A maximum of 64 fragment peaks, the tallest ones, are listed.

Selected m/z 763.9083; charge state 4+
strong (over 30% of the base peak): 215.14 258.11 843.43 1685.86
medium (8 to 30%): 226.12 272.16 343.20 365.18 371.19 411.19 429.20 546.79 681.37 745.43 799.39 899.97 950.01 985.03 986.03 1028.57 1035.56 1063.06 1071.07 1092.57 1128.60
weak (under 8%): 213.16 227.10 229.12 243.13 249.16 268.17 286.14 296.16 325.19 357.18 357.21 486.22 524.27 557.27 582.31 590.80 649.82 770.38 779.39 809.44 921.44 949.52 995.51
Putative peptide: EIADLGEALATAVIPQWQKDEQRETLK
Confidence: 90%
Mods: none
Theoretical neutral mass: 3051.5877 Da
Error: +5.4 ppm
Share of listed intensity explained: 71%
Bonds covered: 9 of 26
Species: Mus musculus
Neutral mass: 3051.604 Da
Order not fixed by the main ion series: E1-I2, A3-D4, L5-A8, P15-K27
Explained peaks:
1685.86: y13
843.43: y13++
899.97: y14++
949.52: y15++
985.03: y16++
1035.56: y17++
1071.07: y18++
243.13: b2
429.20: b4
799.39: b8
1128.60: y9-H2O
296.16: b3-H2O
411.19: b4-H2O
524.27: b5-H2O
215.14: a2
213.16: internal-VI
226.12: internal-PQ
229.12: internal-DL
258.11: internal-EQ
272.16: internal-TAV
286.14: internal-DLG
343.20: internal-ATAV
357.18: internal-ADLG
357.21: internal-ALAT
371.19: internal-LGEA

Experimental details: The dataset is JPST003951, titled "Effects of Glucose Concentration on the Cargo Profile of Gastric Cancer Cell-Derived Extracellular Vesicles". organism=Mus musculus. The study asks how glucose availability shapes the cargo of extracellular vesicles released by gastric cancer cells. GAN-KP mouse gastric cancer cells were cultured in normal glucose, high glucose or long-term high glucose (a model of chronic diabetes), and EVs from the conditioned media were profiled by proteomics and transcriptomics. Conditions of this sample: strain: GAN-KP gastric cancer cells; material: extracellular vesicles from conditioned medium. Protein cleavage by trypsin. Run on Q Exactive.